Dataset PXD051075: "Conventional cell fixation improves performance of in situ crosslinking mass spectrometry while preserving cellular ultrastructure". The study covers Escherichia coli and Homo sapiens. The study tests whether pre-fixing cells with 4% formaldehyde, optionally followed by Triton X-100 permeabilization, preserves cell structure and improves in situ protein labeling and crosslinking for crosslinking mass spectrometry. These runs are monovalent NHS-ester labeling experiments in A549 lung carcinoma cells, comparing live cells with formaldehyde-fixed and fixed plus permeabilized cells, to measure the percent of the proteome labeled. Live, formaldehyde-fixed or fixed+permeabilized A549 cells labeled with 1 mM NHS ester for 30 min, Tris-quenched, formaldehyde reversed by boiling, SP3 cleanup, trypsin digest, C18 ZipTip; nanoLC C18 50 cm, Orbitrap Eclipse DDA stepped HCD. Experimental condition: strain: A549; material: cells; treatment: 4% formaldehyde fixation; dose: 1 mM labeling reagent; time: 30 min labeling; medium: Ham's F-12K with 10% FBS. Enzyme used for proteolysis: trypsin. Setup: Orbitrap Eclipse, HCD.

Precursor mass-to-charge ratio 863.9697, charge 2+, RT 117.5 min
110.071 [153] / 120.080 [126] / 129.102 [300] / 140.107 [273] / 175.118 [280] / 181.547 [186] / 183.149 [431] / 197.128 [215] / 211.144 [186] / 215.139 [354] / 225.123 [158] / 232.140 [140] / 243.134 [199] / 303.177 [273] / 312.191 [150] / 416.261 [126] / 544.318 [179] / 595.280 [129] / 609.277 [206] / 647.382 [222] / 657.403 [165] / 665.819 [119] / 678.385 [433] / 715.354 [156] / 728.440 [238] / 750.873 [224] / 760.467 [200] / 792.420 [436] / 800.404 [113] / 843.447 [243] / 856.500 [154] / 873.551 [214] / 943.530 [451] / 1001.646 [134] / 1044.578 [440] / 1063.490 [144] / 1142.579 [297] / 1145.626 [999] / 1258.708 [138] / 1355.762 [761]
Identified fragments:
175.118 → y1 +R
232.140 → y2 +G
303.177 → y3 +A
416.261 → y4 +I
544.318 → y5 +Q
657.403 → y6 +L
728.440 → y7 +A
856.500 → y8 +Q
943.530 → y9 +S
1044.578 → y10 +T
1145.626 → y11 +T
1258.708 → y12 +I
1355.762 → y13 +P
678.385 → y13^2
243.134 → b2 +EL
225.123 → b2-H2O
215.139 → a2
183.149 → internal PI-CO
211.144 → internal PI
312.191 → internal PIT
Best candidate: ELEPITTSQALQIAGR [firm, 99%]
PTMs: none; Formula: C74H127N21O26; Calculated monoisotopic mass: 1725.9261 Da; Backbone bonds with an ion: 14 of 15; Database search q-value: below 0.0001; Taxon: Homo sapiens